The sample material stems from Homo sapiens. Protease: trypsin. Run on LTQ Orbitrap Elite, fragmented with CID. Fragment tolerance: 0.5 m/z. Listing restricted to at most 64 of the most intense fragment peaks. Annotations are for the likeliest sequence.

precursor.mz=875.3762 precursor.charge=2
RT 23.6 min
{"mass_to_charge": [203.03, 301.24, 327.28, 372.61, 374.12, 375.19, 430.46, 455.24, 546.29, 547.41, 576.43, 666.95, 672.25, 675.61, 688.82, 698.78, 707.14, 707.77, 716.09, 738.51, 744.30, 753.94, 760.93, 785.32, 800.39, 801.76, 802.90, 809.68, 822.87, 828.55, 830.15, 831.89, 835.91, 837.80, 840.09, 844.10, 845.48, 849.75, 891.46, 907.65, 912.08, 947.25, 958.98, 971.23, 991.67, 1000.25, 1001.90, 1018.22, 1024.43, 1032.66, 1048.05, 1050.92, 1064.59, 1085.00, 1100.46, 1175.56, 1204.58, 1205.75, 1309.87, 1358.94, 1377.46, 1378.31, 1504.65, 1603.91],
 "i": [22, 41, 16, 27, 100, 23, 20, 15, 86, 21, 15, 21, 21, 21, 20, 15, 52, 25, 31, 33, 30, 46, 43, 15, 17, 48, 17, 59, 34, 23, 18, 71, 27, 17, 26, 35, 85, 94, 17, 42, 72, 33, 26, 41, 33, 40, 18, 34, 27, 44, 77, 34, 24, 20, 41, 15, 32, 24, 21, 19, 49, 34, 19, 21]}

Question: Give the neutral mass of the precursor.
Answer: Using (m/z − 1.00728) × 2, the mass is 1748.738 Da.

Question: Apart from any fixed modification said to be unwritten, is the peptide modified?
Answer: Yes. What should be reported: carbamidomethylation on C8.

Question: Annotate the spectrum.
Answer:
* 301.24 = b3
* 374.12 = y4
* 375.19 = y4 isotope
* 430.46 = b4
* 546.29 = y6
* 547.41 = y6 isotope
* 688.82 = b13^2+
* 744.30 = b7
* 753.94 = y15^2+
* 828.55 = y9-H2O
* 831.89 = y16^2+
* 1032.66 = b9
* 1204.58 = b11
* 1205.75 = b11 isotope
* 1504.65 = b15
* 1603.91 = b16

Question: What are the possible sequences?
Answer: SRGEEQGC[Carbamidomethyl]QGDGDAGVK
Reliability: very strong, 99%